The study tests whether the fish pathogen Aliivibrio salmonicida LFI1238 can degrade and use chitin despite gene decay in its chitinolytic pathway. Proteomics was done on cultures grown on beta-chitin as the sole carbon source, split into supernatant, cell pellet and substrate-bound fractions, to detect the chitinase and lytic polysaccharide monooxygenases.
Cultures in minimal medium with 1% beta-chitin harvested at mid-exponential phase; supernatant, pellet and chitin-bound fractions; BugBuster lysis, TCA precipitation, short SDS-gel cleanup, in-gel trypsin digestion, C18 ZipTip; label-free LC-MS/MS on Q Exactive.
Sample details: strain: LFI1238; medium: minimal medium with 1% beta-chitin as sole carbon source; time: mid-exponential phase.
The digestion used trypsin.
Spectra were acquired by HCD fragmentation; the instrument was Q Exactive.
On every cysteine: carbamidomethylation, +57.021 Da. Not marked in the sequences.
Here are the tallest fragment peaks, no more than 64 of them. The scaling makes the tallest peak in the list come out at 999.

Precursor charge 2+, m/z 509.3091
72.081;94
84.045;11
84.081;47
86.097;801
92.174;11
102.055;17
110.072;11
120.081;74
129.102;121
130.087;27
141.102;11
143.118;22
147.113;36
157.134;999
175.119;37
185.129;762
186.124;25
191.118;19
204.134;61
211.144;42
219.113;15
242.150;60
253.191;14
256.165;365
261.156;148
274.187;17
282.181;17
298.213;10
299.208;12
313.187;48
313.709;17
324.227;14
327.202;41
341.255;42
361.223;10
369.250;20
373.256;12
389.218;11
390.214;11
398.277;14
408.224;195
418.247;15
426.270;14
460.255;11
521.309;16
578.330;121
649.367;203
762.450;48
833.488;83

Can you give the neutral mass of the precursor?
The m/z less the proton mass (1.00728), all multiplied by 2, is 1016.604 Da.

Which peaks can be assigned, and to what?
mz,ion
147.11,y1+
204.13,y2+
261.16,y3+
408.22,y4+
521.31,y5+
578.33,y6+
649.37,y7+
762.45,y8+
833.49,y9+
185.13,b2+
256.17,b3+
369.25,b4+
129.10,y1-H2O+
130.09,y1-NH3+
186.12,y2-H2O+
390.21,y4-H2O+
157.13,a2+
341.26,a4+
242.15,int. IAG
298.21,int. LAI
313.19,int. AIAG
389.22,int. AGIF
84.08,immonium K-NH3
86.10,immonium L/I
120.08,immonium F

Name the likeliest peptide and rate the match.
ALAIAGIFGGK [99%]

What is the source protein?
Phenylalanine--tRNA ligase beta subunit (pheT, B6EN07), residues 310 to 320.

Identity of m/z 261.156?
m/z 261.156, ion y3+, the last 3 residues (GGK), charge 1+.